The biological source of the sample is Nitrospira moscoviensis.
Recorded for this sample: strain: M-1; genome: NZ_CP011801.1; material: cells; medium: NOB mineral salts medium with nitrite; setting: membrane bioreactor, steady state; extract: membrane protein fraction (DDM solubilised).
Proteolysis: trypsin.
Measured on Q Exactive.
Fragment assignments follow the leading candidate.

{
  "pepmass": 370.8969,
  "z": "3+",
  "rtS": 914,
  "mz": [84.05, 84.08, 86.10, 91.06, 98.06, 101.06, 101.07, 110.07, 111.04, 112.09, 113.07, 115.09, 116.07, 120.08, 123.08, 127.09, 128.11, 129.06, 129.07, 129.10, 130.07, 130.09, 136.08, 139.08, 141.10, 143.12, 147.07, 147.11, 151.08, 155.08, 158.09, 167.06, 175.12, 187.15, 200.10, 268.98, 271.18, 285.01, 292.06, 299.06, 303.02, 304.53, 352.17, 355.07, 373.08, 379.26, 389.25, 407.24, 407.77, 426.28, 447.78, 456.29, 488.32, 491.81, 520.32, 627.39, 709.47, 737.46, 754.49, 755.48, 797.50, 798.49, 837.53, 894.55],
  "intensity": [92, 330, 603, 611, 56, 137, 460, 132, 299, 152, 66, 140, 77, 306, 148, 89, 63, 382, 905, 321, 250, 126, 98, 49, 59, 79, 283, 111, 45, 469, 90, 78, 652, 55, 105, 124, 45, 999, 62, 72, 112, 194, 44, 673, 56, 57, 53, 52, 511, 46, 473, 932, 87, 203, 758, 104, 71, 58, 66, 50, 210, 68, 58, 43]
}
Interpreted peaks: 175.12 (y1), 389.25 (y3), 488.32 (y4), 379.26 (y6 2+), 407.77 (y7 2+), 456.29 (y8 2+), 304.53 (y8 3+), 491.81 (y9 2+), 520.32 (y10 2+), 129.07 (b2), 200.10 (b3), 158.09 (y1-NH3), 271.18 (y2-NH3), 627.39 (y5-NH3), 797.50 (y7-NH3), 894.55 (y8-NH3), 447.78 (y8-NH3 2+), 101.07 (a2), 127.09 (int PG-CO), 155.08 (int PG), 86.10 (imm(L/I)), 112.09 (imm(R-NH3))
Assignment: AGAPGIRVTLR
Match confidence: confident
Close rivals: -
Formula: C48H87N17O13
Monoisotopic mass: 1109.6669 Da
Neutral mass: 1109.669 Da